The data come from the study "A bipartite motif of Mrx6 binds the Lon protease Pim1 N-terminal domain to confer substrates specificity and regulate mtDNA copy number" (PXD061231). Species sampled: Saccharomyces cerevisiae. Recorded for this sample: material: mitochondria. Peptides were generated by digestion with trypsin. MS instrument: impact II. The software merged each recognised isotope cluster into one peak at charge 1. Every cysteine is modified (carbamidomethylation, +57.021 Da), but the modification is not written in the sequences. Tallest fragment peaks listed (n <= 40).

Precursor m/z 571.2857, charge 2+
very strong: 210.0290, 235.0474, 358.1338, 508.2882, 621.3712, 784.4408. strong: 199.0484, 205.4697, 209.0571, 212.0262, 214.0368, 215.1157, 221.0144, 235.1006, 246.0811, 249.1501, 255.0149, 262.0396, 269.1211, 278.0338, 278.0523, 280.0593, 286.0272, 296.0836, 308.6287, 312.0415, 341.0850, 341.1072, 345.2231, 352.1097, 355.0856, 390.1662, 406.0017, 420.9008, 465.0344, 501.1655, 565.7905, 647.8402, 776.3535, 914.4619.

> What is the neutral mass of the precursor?
The value is 1140.557 Da, the product of (m/z − 1.00728) and 2.

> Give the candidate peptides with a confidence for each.
NNEYIYIGR, probability 99%

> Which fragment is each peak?
y5 at 621.37 | y4 at 508.29 | y6 at 784.44 | b3 at 358.13 | b3-NH3 at 341.11 | y3 at 345.22 | y2-NH3 at 215.12

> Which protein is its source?
Ammonia transport outward protein 2 (ATO2, P32907), residues 50 to 58 (other genes whose proteins hold it: 1).

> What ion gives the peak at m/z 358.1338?
At m/z 358.1338: b3, corresponding to the first 3 residues (NNE), charge 1+.

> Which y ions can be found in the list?
y3, y4, y5 and y6.

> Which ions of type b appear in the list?
b3.